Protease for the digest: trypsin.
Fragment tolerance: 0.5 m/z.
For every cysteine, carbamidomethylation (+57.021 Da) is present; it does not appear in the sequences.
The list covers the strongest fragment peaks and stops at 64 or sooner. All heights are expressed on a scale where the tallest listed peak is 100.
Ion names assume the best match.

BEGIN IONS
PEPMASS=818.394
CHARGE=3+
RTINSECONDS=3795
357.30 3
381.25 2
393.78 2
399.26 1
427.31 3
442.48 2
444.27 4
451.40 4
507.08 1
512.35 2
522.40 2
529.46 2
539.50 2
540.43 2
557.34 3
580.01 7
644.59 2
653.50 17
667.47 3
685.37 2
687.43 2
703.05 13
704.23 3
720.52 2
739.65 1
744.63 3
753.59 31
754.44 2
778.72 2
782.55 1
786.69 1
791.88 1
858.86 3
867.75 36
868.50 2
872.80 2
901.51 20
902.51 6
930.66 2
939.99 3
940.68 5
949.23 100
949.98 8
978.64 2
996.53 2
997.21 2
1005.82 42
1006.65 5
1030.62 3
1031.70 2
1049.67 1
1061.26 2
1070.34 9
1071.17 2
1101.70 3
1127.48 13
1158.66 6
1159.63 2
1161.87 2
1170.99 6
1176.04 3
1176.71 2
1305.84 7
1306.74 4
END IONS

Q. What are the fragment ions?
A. 427.31 b4-NH3 | 444.27 b4 | 451.40 y7++ | 557.34 b5 | 580.01 y10++ | 653.50 y11++ | 667.47 y5 | 703.05 y12++ | 720.52 b6 | 753.59 y13++ | 867.75 y15++ | 901.51 y7 | 902.51 y7 13C | 949.23 y16++ | 1005.82 y17++ | 1030.62 y8 | 1031.70 y8 13C | 1061.26 y18-H2O++ | 1070.34 y18++ | 1101.70 y9 | 1127.48 y19++ | 1158.66 y10 | 1159.63 y10 13C | 1305.84 y11 | 1306.74 y11 13C

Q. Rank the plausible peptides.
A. LSNELYDITVFGAEPHTNYNR
P(correct): 99%

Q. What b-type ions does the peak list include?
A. b4, b5 and b6.

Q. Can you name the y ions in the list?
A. y5, y7, y8, y9, y10, y11, y12, y13, y15, y16, y17, y18 and y19.

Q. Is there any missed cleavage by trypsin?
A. None present.

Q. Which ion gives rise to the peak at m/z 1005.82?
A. The ion at m/z 1005.82 is y17++, corresponding to the last 17 residues (LYDITVFGAEPHTNYNR), charge 2+.